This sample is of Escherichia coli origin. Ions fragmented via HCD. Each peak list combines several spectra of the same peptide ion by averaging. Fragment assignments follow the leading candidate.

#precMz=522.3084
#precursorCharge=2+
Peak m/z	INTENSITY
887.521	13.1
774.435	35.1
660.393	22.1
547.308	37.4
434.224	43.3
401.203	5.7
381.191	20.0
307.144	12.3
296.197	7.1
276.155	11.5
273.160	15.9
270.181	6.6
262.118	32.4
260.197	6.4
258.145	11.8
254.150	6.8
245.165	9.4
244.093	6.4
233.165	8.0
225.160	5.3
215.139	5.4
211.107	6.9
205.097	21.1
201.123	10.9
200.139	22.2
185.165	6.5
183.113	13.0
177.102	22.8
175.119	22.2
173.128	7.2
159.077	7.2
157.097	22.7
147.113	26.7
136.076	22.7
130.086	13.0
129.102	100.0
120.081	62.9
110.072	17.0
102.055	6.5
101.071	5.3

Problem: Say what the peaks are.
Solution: 129.102 a2; 434.224 y4; 547.308 y5; 774.435 y7; 147.113 y1; 157.097 b2; 660.393 y6; 887.521 y8; 183.113 internal LS-H2O; 130.086 y1-NH3; 258.145 y2-H2O; 276.155 y2; 201.123 internal LS; 173.128 internal LS-CO; 159.077 internal SA; 270.181 b3; 102.055 imm E; 401.203 internal LSAE

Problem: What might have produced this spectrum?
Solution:
1) GVINILSAEK (high)

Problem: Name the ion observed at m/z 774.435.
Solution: The peak at m/z 774.435 is the ion y7, which here means the last 7 residues (NILSAEK), charge 1+.

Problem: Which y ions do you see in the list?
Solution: y1, y2, y4, y5, y6, y7 and y8.

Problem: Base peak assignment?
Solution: The ion a2 gives the peak at m/z 129.102; it corresponds to the first 2 residues (GV), charge 1+, minus CO.

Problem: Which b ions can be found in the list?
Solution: b2 and b3.